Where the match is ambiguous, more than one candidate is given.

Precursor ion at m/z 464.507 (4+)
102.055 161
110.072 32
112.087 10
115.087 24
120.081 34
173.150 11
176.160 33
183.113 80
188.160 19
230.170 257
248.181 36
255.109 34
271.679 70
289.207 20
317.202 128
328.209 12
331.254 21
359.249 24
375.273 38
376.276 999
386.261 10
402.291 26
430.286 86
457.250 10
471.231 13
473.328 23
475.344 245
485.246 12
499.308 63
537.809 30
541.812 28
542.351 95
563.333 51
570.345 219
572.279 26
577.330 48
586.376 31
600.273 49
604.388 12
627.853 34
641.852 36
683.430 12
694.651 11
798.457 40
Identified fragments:
376.276  y_1 +K(tmt)
475.344  y_2 +V
604.388  y_3 +E
537.809  y_8++
317.202  b_1 +(tmt)-S
430.286  b_2 +L
359.249  y_1-NH3
586.376  y_3-H2O
499.308  b_3-H3PO4
570.345  b_4-H3PO4
683.430  b_5-H3PO4
798.457  b_6-H3PO4
541.812  b_9-H3PO4++
577.330  b_10-H3PO4++
641.852  b_11-H3PO4++
289.207  a_1
402.291  a_2
102.055  immonium E
112.087  immonium R-NH3
230.170  whole tag
Candidate: (tmt)-SLS(ph)AIDRAGAEVK(tmt) (confidence 0.99)
Molecular formula: C71[13C]8H138N19[15N]2O27P
Calculated mass: 1854.0018 Da
Cleavages seen: 6 of 12
Protein's organism: Homo sapiens
Neutral mass: 1853.999 Da
Stretches of unproven order: S3-I5, D6-A10

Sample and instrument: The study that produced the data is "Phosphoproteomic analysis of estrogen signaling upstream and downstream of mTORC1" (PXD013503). Sample origin: Homo sapiens. Experimental condition: strain: MCF-7; material: cells; mixed conditions: estrogen; estrogen plus rapamycin. The instrument was Q Exactive.